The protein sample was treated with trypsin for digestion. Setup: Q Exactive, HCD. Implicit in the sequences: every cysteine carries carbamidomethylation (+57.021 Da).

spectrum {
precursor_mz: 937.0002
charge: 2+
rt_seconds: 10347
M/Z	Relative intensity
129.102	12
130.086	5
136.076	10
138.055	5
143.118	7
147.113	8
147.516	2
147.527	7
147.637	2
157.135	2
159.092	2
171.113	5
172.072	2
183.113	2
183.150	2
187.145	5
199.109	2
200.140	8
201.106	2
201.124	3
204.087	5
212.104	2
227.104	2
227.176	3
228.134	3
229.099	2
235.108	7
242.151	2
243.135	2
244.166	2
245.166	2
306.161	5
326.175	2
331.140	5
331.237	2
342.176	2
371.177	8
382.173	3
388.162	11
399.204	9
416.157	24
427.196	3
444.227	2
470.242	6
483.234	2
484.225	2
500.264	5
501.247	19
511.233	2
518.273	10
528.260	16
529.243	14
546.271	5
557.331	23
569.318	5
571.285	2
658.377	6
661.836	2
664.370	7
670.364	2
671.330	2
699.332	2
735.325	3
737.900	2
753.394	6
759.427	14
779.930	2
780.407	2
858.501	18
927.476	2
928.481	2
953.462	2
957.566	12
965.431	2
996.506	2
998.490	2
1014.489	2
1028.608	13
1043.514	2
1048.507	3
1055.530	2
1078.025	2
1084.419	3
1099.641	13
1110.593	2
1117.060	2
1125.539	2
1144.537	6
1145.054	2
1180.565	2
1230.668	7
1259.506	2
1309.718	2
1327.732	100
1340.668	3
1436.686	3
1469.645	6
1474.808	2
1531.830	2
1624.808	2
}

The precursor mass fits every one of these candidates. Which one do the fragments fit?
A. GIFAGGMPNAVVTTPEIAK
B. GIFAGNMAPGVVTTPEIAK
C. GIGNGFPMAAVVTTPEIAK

C
b and y ions matched: 9 for A, 8 for B and 20 for C.

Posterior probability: 99%
Fragment matches: 1327.732 y13, 557.331 y5, 858.501 y8, 528.260 b6-H2O, 529.243 b6-NH3, 759.427 y7, 1099.641 y11, 1028.608 y10, 129.102 y1-H2O, 957.566 y9, 518.273 a6, 399.204 b5, 147.113 y1, 371.177 internal PMAA, 200.140 a3, 143.118 a2, 664.370 y13²⁺, 1230.668 y12, 658.377 y6, 470.242 internal PMAAV, 546.271 b6, 171.113 b2, 130.086 y1-NH3, 382.173 b5-NH3, 201.124 y2-NH3, 228.134 b3, 172.072 internal GN, 1474.808 y14, 998.490 b11-NH3, 331.237 y3, 928.481 p-NH3²⁺, 1309.718 y13-H2O, 242.151 internal AAV, 227.104 internal PE, 229.099 internal PM, 243.135 internal EI, 1531.830 y15, 199.109 internal TP, 342.176 b4, 201.106 internal PM-CO, 737.900 y14²⁺